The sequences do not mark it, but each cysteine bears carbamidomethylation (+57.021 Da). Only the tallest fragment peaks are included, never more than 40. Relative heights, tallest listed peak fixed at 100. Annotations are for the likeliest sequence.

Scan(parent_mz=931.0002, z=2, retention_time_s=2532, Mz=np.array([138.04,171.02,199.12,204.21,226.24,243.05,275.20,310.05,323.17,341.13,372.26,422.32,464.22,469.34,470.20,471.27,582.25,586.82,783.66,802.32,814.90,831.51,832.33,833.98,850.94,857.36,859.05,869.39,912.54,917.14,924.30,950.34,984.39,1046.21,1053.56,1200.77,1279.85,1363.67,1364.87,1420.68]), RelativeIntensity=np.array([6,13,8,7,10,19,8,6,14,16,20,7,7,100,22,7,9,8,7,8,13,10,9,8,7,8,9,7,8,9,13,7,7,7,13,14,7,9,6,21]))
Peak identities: y2 275.20, y3 372.26, y4 469.34, y5 582.25, y9 1053.56, y10 1200.77, y11 1363.67, y12 1420.68, b2 199.12, a2 171.02, y4 M+1 470.20, y11 M+1 1364.87
Assignment: VVNQGYFEENVLPPKK - 0.99
Chemical formula: C86H133N21O25 | Precursor mass error: +4.1 ppm | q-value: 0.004 | Organism: Sus scrofa | Neutral mass: 1859.986 Da

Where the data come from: The biological material was derived from Sus scrofa domesticus. Peptides were generated by digestion with trypsin. Fragmentation was carried out by HCD. The fragment scans are low resolution (about ±0.5 m/z).